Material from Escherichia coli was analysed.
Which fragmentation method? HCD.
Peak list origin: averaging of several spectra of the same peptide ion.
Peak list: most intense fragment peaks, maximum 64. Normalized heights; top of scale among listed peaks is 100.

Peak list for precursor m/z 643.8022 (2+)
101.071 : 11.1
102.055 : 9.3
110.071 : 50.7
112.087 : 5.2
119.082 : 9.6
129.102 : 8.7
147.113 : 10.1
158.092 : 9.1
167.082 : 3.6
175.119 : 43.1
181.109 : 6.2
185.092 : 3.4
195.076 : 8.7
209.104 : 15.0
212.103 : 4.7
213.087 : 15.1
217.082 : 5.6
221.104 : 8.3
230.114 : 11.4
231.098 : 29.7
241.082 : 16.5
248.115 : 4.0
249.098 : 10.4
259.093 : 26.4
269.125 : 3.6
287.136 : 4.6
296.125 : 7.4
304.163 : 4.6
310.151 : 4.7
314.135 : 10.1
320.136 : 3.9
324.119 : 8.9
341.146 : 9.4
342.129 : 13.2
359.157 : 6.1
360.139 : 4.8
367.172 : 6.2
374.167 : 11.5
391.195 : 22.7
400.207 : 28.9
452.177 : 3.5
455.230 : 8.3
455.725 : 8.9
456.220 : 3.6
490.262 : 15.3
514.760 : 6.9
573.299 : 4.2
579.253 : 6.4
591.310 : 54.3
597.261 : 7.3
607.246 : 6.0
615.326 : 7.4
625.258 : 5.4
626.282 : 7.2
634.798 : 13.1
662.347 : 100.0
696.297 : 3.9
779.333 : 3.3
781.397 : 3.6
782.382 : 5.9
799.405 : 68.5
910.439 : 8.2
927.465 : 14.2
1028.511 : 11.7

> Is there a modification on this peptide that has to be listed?
Nope.

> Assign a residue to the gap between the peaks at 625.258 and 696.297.
The spacing of 71.039 matches alanine (A), whose residue mass is 71.037.

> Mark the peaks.
y6+	662.35
y7+	799.41
y5+	591.31
immonium H	110.07
y1+	175.12
a2+	231.10
y7++	400.21
b2+	259.09
y3+	391.20
b2-H2O+	241.08
y4+	490.26
HA internal	209.10
y8+	927.47
b3-H2O+	342.13
precursor-H2O++	634.80
y9+	1028.51
y3-NH3+	374.17
TQ internal	230.11
immonium Q	101.07
ETQ-H2O internal	341.15
a1+	102.06
y1-NH3+	158.09
y8-NH3++	455.73
y8-H2O++	455.23
y8-NH3+	910.44
a5+	597.26
y9++	514.76
HA-CO internal	181.11
TQH internal	367.17
ETQ internal	359.16
b5-H2O+	607.25
y7-NH3+	782.38
SE internal	217.08
b5+	625.26
immonium R-NH3	112.09
b3+	360.14
TQ-H2O internal	212.10
HAT internal	310.15
y2-NH3+	287.14
y2+	304.16
y5-H2O+	573.30
b6+	696.30
y7-H2O+	781.40
y8-NH3++ isotope	456.22
b7-H2O+	779.33

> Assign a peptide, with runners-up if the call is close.
EETQHATVSER (99%)

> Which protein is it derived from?
Tail-specific protease (prc, P23865), residues 37 to 47.

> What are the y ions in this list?
y1, y2, y3, y4, y5, y6, y7, y8 and y9.